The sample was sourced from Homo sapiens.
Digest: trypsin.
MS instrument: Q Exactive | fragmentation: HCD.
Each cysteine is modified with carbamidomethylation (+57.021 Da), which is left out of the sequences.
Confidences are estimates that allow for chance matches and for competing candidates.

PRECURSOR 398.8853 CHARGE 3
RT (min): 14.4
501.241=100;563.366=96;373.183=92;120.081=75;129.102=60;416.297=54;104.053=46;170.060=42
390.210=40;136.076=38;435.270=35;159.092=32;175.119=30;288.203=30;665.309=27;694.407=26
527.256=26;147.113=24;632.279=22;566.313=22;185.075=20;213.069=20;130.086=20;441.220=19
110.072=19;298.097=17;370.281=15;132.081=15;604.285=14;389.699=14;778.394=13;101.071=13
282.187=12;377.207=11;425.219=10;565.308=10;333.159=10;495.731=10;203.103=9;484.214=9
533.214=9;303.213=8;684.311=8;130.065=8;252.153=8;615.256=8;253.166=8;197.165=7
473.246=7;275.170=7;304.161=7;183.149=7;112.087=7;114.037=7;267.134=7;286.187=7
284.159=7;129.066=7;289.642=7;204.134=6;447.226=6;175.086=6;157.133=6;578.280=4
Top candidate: RTDQMFLRK [confident]
Monoisotopic mass: 1193.6339 Da | Mass error: +0.1 ppm | Intensity explained: 51% | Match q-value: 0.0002 | From protein: Protein phosphatase 1F (PPM1F, P49593) | Precursor neutral mass: 1193.634 Da
Fragment ions:
101.071  imm(Q)
104.053  imm(M)
112.087  imm(R-NH3)
120.081  imm(F)
129.102  y1-H2O
130.086  y1-NH3
147.113  y1
282.187  y4²⁺
286.187  y2-NH3
303.213  y2
373.183  b3
416.297  y3
473.246  a4
484.214  b4-NH3
501.241  b4
563.366  y4
604.285  a5
615.256  b5-NH3
632.279  b5
694.407  y5